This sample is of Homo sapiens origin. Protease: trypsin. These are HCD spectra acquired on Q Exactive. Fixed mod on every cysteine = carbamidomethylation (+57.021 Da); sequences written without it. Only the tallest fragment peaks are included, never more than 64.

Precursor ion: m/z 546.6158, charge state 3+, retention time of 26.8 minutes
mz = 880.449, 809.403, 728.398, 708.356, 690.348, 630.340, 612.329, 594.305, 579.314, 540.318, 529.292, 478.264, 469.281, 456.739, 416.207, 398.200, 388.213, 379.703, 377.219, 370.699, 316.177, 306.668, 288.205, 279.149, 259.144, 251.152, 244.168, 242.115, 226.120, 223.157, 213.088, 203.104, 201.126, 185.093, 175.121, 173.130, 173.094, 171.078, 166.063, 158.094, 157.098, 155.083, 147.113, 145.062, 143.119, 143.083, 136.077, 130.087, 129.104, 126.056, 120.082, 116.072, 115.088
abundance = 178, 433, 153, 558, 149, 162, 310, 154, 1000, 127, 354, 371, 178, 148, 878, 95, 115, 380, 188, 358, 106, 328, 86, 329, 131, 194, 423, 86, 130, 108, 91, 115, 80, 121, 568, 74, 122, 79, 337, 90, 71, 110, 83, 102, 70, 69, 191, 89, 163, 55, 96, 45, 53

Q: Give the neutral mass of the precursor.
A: 1636.826 Da, where the mass equals 3 times (m/z − 1.00728).

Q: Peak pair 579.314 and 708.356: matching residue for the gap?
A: The observed gap, 129.042, agrees with the residue mass of glutamate (E), 129.043.

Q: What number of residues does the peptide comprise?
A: 14 residues in total.

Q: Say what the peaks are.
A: int. AT-18 at 155.083 | y1-17 at 158.094 | b1 at 166.063 | int. AT at 173.094 | y1 at 175.121 | int. TT-18 at 185.093 | int. TT at 203.104 | a2 at 251.152 | y2-17 at 259.144 | b2 at 279.149 | b5-18^2 at 306.668 | b6-18^2 at 370.699 | y3 at 377.219 | b6^2 at 379.703 | a3 at 388.213 | b3-18 at 398.200 | b3 at 416.207 | b8-18^2 at 456.739 | y4 at 478.264 | b4 at 529.292 | y5 at 579.314 | b5-18 at 612.329 | b5 at 630.340 | y6-18 at 690.348 | y6 at 708.356 | y7 at 809.403 | y8 at 880.449

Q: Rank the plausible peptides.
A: (fo)-HIHITQATETTTTR
Estimated confidence: 90%

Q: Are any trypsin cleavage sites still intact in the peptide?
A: It has none.

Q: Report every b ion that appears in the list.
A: b1, b2, b3, b4, b5 and b6.

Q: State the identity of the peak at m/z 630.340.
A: It is b5 at m/z 630.340: the first 5 residues (HIHIT), charge 1+.

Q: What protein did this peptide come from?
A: Clathrin interactor 1 (CLINT1, Q14677), residues 261 to 274.